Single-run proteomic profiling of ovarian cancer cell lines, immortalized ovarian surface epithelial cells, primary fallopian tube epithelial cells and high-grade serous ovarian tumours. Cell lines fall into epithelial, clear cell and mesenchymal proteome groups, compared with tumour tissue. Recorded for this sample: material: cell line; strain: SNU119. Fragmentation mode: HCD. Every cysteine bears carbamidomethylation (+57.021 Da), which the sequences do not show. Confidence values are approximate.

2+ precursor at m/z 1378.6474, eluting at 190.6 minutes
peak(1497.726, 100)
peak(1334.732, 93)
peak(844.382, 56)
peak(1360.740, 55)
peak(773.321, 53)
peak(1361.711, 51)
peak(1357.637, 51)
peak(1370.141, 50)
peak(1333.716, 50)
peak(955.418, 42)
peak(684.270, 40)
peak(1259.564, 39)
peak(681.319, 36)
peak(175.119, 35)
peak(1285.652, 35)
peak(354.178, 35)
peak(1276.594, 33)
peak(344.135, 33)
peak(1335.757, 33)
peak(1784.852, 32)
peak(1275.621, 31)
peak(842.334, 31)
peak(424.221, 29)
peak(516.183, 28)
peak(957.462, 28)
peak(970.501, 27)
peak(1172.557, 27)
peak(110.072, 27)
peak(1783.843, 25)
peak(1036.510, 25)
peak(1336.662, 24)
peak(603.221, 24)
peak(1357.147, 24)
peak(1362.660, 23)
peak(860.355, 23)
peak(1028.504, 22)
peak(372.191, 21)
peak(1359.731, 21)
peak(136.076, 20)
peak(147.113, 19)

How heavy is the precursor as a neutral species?
In daltons, 2755.280, from (m/z − 1.00728) × 2.

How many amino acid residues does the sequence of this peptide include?
25 residues in total.

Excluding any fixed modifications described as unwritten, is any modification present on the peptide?
Yes (carbamylation on the N-terminus).

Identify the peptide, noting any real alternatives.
{"(+43.01)-YHGDSVASLGTQPDLGSALYQENYK": 0.99}

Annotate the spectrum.
- 1497.726: y13
- 844.382: y6
- 773.321: b7
- 1370.141: precursor-NH3^2
- 955.418: b9-H2O
- 684.270: b6-H2O
- 1259.564: b12
- 681.319: y5
- 1285.652: y11
- 344.135: b2
- 1784.852: y16 iso1
- 1275.621: y24^2
- 842.334: b8-H2O
- 424.221: y3
- 516.183: b4
- 957.462: y7
- 1172.557: y10
- 110.072: imm. H
- 1783.843: y16
- 603.221: b5
- 860.355: b8
- 1028.504: y8
- 136.076: imm. Y
- 147.113: y1